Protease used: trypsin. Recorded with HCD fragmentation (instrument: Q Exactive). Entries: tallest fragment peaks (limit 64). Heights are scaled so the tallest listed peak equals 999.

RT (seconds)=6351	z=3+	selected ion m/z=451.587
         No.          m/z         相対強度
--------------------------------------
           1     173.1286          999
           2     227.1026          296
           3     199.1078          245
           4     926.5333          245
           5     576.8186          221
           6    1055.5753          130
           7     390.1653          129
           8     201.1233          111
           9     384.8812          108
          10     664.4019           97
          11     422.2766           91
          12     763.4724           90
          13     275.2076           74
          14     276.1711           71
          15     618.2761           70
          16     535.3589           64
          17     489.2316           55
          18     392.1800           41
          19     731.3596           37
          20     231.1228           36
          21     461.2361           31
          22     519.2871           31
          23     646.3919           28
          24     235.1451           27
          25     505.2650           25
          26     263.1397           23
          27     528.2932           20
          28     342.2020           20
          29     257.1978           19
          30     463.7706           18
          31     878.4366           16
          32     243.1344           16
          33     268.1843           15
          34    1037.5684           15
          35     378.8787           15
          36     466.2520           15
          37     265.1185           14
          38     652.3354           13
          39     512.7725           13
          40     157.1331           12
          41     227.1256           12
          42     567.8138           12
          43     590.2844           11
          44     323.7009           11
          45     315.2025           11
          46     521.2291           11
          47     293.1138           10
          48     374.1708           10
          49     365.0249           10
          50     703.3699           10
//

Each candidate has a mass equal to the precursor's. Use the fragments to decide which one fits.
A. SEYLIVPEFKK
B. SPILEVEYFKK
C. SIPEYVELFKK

C, peptide SIPEYVELFKK. Totals of matched b and y ions: 2 for A, 4 for B and 13 for C.

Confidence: very high, 99%
Assigned peaks:
mz,ion
275.2076,y2
422.2766,y3
535.3589,y4
268.1843,y4²⁺
664.4019,y5
763.4724,y6
926.5333,y7
463.7706,y7²⁺
1055.5753,y8
528.2932,y8²⁺
576.8186,y9²⁺
384.8812,y9³⁺
201.1233,b2
590.2844,b5
257.1978,y2-H2O
646.3919,y5-H2O
323.7009,y5-H2O²⁺
1037.5684,y8-H2O
519.2871,y8-H2O²⁺
567.8138,y9-H2O²⁺
173.1286,a2
199.1078,int(PE-CO)
227.1026,int(PE)
235.1451,int(YV-CO)
243.1344,int(EL)
263.1397,int(YV)
265.1185,int(EY-CO)
276.1711,int(FK)
293.1138,int(EY)
342.2020,int(VEL)
374.1708,int(EYV-H2O)
390.1653,int(PEY)
392.1800,int(EYV)
489.2316,int(PEYV)
505.2650,int(YVEL)
618.2761,int(PEYVE)
731.3596,int(PEYVEL)